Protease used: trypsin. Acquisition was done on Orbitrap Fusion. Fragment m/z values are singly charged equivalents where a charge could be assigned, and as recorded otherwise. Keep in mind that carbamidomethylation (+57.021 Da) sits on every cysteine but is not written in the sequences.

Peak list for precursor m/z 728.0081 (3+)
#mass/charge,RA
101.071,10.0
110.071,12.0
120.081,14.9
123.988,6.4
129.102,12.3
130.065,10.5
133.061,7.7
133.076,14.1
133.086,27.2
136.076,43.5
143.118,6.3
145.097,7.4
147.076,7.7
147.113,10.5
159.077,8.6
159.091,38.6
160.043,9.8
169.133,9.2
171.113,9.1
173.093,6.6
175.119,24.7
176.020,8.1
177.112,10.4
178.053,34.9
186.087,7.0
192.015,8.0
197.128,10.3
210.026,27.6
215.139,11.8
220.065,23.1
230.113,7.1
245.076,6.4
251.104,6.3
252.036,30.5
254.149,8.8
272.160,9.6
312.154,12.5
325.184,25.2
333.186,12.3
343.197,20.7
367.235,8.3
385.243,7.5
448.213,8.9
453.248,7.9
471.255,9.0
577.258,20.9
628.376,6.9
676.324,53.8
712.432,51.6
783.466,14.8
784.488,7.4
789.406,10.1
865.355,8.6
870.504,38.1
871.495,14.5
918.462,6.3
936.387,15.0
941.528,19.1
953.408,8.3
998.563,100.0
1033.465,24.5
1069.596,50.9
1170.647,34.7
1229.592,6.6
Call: QMGAEHIDAPVDEIVEDSAR (0.90)
PTMs: none
Calculated mass: 2181.0008 Da
Cleavages seen: 9 of 19
What each peak is:
y1: 175.12
y3: 333.19
y4: 448.21
y5: 577.26
y6: 676.32
y7: 789.41
y8: 918.46
y9: 1033.47
y11: 1229.59
b9: 953.41
b8-NH3: 865.36
b9-NH3: 936.39
a1: 101.07
H immonium: 110.07